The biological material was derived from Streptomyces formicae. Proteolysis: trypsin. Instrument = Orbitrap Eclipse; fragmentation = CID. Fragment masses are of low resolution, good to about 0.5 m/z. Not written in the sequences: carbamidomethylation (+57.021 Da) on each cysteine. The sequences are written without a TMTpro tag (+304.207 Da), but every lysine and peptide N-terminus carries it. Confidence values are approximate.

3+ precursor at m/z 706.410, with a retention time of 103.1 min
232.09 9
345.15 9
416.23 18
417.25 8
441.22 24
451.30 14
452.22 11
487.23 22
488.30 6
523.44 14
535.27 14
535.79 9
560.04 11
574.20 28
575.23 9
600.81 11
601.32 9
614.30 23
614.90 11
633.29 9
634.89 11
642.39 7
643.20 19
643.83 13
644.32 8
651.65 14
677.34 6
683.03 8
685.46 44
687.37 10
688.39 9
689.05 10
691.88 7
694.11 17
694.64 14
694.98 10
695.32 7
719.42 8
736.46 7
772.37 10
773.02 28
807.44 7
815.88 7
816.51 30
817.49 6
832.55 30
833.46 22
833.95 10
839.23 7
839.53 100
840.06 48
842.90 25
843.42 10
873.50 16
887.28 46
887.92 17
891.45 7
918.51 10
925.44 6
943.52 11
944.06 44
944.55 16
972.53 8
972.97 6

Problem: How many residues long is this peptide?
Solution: Residue count: 18.

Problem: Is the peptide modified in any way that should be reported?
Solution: Negative.

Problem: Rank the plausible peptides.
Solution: {"SVLDLPTGLTELSAAIGR": "99%"}

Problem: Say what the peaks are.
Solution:
y2	232.09
y3	345.15
y4	416.23
y5	487.23
y6	574.20
y7	687.37
y8	816.51
y13++	643.83
b4	719.42
b5	832.55
b9++	600.81
b10++	651.65
b12++	772.37
b13++	815.88
b15++	887.28
b16++	943.52
b10-H2O++	642.39
y5 isotope	488.30
y6 isotope	575.23
y8 isotope	817.49

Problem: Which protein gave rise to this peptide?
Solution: Cys-tRNA(Pro) deacylase YbaK (KY5_6384c, A0A291QIJ1), residues 170 to 187.